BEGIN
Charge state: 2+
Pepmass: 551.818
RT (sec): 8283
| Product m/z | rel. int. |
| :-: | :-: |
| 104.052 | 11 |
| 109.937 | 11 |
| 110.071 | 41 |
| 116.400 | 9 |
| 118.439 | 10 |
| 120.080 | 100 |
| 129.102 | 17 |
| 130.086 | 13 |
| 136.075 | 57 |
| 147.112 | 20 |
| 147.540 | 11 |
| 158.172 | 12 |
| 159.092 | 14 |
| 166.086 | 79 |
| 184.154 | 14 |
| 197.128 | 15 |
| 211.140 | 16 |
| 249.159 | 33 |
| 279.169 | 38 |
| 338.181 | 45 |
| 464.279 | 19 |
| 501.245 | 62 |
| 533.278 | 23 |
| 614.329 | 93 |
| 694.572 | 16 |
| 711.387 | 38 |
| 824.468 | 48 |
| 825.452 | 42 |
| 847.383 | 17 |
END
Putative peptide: TVHYLPILF
Probability correct: 99%
Modifications: none
Elemental formula: C56H83N11O12
Taxon: Homo sapiens
Peak labels: 110.071: imm. H, 120.080: imm. F, 136.075: imm. Y, 166.086: y1, 279.169: y2, 338.181: b3, 501.245: b4, 614.329: b5, 711.387: b6, 824.468: b7

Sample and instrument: The sample was obtained from Homo sapiens. The sample: material: retinal pigment epithelium, organelle-enriched fraction; clinical group: early AMD (Minnesota Grading System stage 2). Digested with trypsin. Note that the instrument was Orbitrap Fusion Lumos.